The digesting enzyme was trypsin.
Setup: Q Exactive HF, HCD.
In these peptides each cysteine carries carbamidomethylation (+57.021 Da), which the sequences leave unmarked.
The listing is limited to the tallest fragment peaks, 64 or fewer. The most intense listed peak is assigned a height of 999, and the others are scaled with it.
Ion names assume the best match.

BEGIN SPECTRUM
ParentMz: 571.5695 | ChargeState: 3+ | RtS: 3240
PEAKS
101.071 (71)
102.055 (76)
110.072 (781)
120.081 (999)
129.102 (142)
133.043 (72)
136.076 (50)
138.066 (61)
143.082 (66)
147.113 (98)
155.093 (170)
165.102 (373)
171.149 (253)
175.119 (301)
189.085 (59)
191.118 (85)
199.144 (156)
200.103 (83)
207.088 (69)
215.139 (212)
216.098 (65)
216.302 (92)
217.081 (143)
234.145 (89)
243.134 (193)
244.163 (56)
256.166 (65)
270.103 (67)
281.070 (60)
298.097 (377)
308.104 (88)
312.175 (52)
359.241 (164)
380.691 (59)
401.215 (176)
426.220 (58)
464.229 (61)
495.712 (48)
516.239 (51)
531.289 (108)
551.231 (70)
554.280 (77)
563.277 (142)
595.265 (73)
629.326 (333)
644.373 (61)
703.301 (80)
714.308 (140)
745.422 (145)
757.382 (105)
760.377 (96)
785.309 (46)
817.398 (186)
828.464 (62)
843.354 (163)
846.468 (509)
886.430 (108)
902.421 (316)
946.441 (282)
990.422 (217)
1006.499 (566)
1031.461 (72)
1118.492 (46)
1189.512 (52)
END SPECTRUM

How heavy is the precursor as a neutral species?
(m/z − 1.00728) × 3 = 1711.687 Da.

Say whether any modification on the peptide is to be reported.
No reportable modification.

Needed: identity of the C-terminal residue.
R (arginine).

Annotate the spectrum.
y1 = 175.119, y2 = 312.175, y3 = 426.220, y4 = 554.280, y5 = 714.308, y6 = 843.354, y7 = 990.422, y7 2+ = 495.712, y8 = 1118.492, y9 = 1189.512, y9 2+ = 595.265, y11 2+ = 703.301, b2 = 308.104, y8-NH3 2+ = 551.231, Imm-Q = 101.071, Imm-E = 102.055, Imm-H = 110.072, Imm-F = 120.081, Imm-C(cam) = 133.043

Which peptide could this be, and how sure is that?
FCSEAQFECQNHR - very high, 99%

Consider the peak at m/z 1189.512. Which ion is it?
m/z 1189.512 is identified as y9, representing the last 9 residues (AQFECQNHR), charge 1+.

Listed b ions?
b2.

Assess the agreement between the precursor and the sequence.
Using the theoretical m/z of 571.5683, one obtains an error of +2.1 ppm.